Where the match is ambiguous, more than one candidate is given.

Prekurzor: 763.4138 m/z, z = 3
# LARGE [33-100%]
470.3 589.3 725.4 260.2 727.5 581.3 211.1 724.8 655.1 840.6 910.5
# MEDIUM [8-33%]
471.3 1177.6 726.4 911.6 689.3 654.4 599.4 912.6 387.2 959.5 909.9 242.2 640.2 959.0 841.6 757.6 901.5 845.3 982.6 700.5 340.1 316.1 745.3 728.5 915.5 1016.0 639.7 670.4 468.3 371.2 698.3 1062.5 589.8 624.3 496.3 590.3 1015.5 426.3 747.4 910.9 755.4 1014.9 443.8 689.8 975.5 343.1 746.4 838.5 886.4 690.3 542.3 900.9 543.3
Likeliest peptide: AREGKQFSSADEAALKEPIIK
ID confidence: 99%
Modified residues: none | Molecular formula: C100H166N28O33 | Error: +1.0 ppm | Bond coverage: 12 of 20 | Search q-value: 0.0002 | Observed mass: 2287.220 Da | Residues the ladder does not order: A1-K5, F7-S9, P18-I19, I20-K21
Identified fragments: b2-NH3 (211.1); y2-H2O (242.2); y2 (260.2); b3-NH3 (340.1); y4 (470.3); y4 isotope (471.3); b9 2+ (496.3); b5 (542.3); b11 2+ (589.3); y5 (599.4); b6 (670.4); b13 2+ (689.3); b14 2+ (724.8); y6 (727.5); y6 isotope (728.5); prec-H2O 3+ (757.6); y7 (840.6); y7 isotope (841.6); b8-H2O (886.4); b17-H2O 2+ (900.9); b17 2+ (909.9); y8 (911.6); y9 (982.6); b19 2+ (1015.5); b10 (1062.5); b11 (1177.6)

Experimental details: organism=Homo sapiens. Recorded for this sample: strain: HEK293A; material: cells; genotype: co-transfected NTD-RRP1B and CTD-PP1g split TurboID; treatment: biotin labeling; time: 4 h biotin labeling; extract: streptavidin affinity purification, on-bead digestion. The proteins had been digested by trypsin. Instrument = LTQ Orbitrap; fragmentation = HCD. Low-resolution MS/MS; allow 0.5 m/z on fragment masses.